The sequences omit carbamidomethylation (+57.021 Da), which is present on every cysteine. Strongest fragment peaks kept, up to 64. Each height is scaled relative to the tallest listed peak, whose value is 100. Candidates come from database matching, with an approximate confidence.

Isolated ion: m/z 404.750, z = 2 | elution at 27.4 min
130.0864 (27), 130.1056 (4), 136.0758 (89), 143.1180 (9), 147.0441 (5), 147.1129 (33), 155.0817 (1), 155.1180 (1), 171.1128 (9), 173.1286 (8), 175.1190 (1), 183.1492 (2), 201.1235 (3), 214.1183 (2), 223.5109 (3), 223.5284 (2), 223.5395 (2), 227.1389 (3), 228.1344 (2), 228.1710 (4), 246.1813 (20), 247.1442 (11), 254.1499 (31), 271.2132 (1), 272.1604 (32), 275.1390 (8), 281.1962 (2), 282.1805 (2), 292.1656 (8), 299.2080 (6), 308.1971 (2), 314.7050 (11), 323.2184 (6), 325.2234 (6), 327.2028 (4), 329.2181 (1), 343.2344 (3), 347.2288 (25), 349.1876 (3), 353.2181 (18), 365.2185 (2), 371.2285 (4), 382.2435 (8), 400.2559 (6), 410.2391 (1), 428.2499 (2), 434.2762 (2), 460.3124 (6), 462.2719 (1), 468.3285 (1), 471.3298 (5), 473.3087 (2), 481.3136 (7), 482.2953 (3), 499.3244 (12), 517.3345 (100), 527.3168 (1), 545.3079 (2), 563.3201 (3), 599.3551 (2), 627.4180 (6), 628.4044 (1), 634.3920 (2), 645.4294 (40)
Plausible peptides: {"YKGITVK": "99%"}
PTMs: none
Calculated monoisotopic mass: 807.4854 Da
From protein: Alanine aminotransferase 2 (KK1_012566, A0A151TGW4)
Position in protein: 206-212
Species: Cajanus cajan
Neutral mass: 807.485 Da
Residues whose order the peaks leave open: none
What each peak is: y1-NH3 at 130.0864 | imm(Y) at 136.0758 | int GI-CO at 143.1180 | y1 at 147.1129 | int GI at 171.1128 | int TV-CO at 173.1286 | int TV at 201.1235 | y2-H2O at 228.1710 | y2 at 246.1813 | int GIT-H2O at 254.1499 | int GIT at 272.1604 | b2-NH3 at 275.1390 | b2 at 292.1656 | int KGI at 299.2080 | y6-NH3^2 at 314.7050 | y6^2 at 323.2184 | y3-H2O at 329.2181 | y3 at 347.2288 | b3 at 349.1876 | int GITV at 371.2285 | int KGIT at 400.2559 | a4 at 434.2762 | y4 at 460.3124 | b4 at 462.2719 | y5-H2O at 499.3244 | y5 at 517.3345 | b5-H2O at 545.3079 | b5 at 563.3201 | y6-H2O at 627.4180 | y6-NH3 at 628.4044 | y6 at 645.4294

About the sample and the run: The sample was taken from Cajanus cajan. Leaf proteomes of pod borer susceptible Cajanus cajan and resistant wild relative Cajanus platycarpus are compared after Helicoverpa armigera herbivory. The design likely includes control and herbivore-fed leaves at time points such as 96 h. Recorded for this sample: material: leaf. enzyme=trypsin. MS instrument: Q Exactive HF.